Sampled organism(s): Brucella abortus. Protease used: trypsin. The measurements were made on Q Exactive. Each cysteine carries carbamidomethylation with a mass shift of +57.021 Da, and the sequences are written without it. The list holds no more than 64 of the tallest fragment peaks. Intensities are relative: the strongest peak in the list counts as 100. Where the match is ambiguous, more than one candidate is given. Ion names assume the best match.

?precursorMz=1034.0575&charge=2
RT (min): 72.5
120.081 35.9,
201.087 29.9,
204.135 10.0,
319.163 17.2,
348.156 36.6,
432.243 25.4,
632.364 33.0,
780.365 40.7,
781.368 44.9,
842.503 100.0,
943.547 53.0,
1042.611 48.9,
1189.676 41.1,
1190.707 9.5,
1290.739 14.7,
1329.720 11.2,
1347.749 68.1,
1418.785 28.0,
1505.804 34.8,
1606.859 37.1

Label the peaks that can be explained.
y2 +GK 204.135
y3 +D 319.163
y4 +I 432.243
y6 +TV 632.364
y8 +PI 842.503
y9 +T 943.547
y10 +V 1042.611
y11 +F 1189.676
y12 +T 1290.739
y13 +G 1347.749
y14 +A 1418.785
y15 +S 1505.804
y16 +T 1606.859
b2 +EA 201.087
b3 +F 348.156
y13-H2O 1329.720
Imm-F 120.081

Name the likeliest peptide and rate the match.
EAFLTSAGTFVTPITVIDGK
Estimated probability: 99%
Other contenders: -

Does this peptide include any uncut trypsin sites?
No.

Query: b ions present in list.
b2 and b3.

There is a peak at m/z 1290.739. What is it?
m/z 1290.739 is assigned as y12, that is, the last 12 residues (TFVTPITVIDGK), charge 1+.

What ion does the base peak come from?
Identity of m/z 842.503: y8 - the last 8 residues (PITVIDGK), charge 1+.